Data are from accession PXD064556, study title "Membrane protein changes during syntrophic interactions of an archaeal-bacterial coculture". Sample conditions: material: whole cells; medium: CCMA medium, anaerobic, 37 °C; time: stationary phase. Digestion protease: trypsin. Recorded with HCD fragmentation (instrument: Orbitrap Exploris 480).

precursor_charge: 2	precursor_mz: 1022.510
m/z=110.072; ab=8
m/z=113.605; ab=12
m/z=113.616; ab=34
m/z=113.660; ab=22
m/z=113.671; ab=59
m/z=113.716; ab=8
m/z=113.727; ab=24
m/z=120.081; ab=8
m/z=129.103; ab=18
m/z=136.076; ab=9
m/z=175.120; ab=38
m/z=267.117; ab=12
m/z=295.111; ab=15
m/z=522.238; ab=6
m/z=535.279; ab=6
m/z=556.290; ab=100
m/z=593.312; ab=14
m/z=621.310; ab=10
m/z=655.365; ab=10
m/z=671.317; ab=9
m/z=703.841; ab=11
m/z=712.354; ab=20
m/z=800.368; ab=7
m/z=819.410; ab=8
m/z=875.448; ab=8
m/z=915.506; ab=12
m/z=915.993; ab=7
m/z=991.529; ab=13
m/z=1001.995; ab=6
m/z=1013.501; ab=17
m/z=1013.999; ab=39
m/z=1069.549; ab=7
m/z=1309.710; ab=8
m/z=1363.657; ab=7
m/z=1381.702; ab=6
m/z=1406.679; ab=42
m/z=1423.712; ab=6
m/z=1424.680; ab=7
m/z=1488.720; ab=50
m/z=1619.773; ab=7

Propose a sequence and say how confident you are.
- YMLGGVPQELREDSFFR | confident

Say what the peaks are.
y1	175.120
y4	556.290
y5	671.317
y6	800.368
y8	1069.549
y8^2+	535.279
y11	1423.712
y11^2+	712.354
y15^2+	875.448
b2	295.111
b5	522.238
b6	621.310
b13	1488.720
y11-NH3	1406.679
y11-NH3^2+	703.841
y14-NH3	1619.773
a2	267.117
a6	593.312
prec-H2O^2+	1013.501
prec-NH3^2+	1013.999
imm. F	120.081
imm. Y	136.076

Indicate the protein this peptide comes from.
SEC-C motif domain protein (DVU_0242, Q72FH1, Nitratidesulfovibrio vulgaris), residues 100 to 116.

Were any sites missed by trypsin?
Number missed: 1, directly after R11.

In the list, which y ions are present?
y1, y4, y5, y6, y8, y11 and y15.